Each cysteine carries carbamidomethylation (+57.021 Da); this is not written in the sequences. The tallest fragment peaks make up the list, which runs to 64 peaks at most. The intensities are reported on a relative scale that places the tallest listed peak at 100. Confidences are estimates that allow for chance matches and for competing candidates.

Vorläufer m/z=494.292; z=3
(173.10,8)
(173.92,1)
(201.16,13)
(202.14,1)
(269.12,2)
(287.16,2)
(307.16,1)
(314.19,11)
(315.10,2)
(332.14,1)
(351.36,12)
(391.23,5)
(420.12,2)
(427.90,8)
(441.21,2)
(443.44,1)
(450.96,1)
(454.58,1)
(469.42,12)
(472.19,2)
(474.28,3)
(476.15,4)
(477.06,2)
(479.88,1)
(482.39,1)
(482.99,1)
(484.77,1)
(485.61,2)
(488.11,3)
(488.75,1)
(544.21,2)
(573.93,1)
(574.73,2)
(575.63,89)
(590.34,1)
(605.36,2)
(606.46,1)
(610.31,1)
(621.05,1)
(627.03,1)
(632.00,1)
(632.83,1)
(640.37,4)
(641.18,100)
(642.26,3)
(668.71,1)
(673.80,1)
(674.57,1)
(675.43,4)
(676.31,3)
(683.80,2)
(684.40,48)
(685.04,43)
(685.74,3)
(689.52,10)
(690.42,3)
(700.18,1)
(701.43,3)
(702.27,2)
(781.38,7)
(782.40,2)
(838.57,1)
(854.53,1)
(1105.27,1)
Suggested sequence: ISMPDVGLNLK(+6.02)GPK(+6.02), probability 0.99
Modified residues: a heavy SILAC label on K11 and a heavy SILAC label on K14
Calculated monoisotopic mass: 1479.8522 Da
Backbone bonds with an ion: 6 of 13
From protein: AHNAK nucleoprotein (Ahnak, E9Q616)
Measured neutral mass: 1479.854 Da
What each peak is: 173.10 a2, 201.16 b2, 314.19 b3-H2O, 391.23 y7(2+), 420.12 y8(2+), 427.90 y12(3+), 469.42 y9(2+), 575.63 y11(2+), 641.18 y12(2+), 675.43 y13-H2O(2+), 684.40 y13(2+), 781.38 y7, 782.40 y7 iso1

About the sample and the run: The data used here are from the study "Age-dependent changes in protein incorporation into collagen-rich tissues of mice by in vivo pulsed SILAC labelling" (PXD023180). Organism of origin: Mus musculus. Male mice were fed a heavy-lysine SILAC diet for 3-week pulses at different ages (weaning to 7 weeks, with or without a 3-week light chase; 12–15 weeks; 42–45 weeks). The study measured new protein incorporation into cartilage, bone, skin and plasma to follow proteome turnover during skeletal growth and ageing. Bone/cartilage: DTT/IAA, 4 M GuHCl, trypsin; plasma and cryomilled skin: urea/SDS extraction, methanol/chloroform precipitation, trypsin; C18 SPE. Nano-LC (50 cm EASY-Spray, 60 min gradient) on Orbitrap Fusion Lumos or Q Exactive HF. The sample: treatment: pulsed SILAC heavy lysine diet. The proteins underwent trypsin digestion. Dissociation method: CID. Fragment tolerance: 0.5 m/z.